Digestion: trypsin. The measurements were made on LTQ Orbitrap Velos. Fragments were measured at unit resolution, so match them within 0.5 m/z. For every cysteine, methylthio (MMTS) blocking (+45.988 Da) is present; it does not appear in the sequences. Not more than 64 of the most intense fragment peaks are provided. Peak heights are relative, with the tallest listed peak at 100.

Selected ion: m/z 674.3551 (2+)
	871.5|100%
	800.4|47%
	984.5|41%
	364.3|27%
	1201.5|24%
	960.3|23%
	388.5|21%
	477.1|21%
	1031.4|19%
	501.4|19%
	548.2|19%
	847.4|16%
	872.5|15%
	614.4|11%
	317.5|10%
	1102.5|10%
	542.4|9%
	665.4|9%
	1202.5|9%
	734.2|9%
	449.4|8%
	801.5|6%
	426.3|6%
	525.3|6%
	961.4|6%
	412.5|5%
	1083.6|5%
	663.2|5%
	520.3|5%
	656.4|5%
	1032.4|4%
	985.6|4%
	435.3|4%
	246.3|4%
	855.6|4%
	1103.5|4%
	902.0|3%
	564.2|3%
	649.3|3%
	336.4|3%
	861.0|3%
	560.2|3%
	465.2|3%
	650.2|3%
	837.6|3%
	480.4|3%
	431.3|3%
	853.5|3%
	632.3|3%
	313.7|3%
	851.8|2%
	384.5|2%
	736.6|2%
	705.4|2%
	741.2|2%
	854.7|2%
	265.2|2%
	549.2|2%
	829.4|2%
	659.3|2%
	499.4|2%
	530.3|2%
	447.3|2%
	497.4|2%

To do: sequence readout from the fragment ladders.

The precursor, m/z 674.3551 with charge state 2+, has neutral mass 1346.696 Da.

The y-ion series, read from the C-terminus, with a start of 19.018 (water plus a proton):
y2 246.3: +227.3 = a gap that could be A + R, or K/Q + V, or L/I + N
y 501.4: +255.1 = a gap that could be R + V
y 614.4: +113.0 = L/I
y 800.4: +186.0 = a gap that could be W, or A + D, or E + G, or S + V
y 871.5: +71.1 = A
y 984.5: +113.0 = L/I
y 1083.6: +99.1 = V
Subtracting the last y ion from MH+: 264.1 = a gap that could be C(+45.99) + D, or T + Y

b ladder, starting at 1.007 for a proton, read from the N-terminus:
b 477.1: +476.1 = a gap, left open
b 548.2: +71.1 = A
b 734.2: +186.0 = a gap that could be W, or A + D, or E + G, or S + V
b 847.4: +113.2 = L/I
b 960.3: +112.9 = L/I
b 1031.4: +71.1 = A
b 1102.5: +71.1 = A
b 1201.5: +99.0 = V
Mass difference, last b ion to MH+ minus H2O: 128.2 = K/Q

These singly charged ions give only part of the sequence: <gap 264.1>VLA<gap 186.0>LLAAV(K/Q). Each L may be isoleucine.

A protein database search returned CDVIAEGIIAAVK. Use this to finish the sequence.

Gap 264.1 -> C[Methylthio]D (264.024)
Gap 186.0 -> EG (186.064)
Whole peptide: calculated 1346.694 Da, measured 1346.696.

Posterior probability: 0.99
Matched peaks:
871.5  y9
800.4  y8
984.5  y10
1201.5  b12
960.3  b9
477.1  b4
1031.4  b10
501.4  y5
548.2  b5
847.4  b8
872.5  y9 isotope
614.4  y6
1102.5  b11
542.4  y11²⁺
665.4  p-H2O²⁺
1202.5  b12 isotope
734.2  b7
801.5  y8 isotope
961.4  b9 isotope
1083.6  y11
1032.4  b10 isotope
985.6  y10 isotope
246.3  y2
1103.5  b11 isotope
853.5  y9-H2O
549.2  b5 isotope
659.3  b6-H2O
530.3  b5-H2O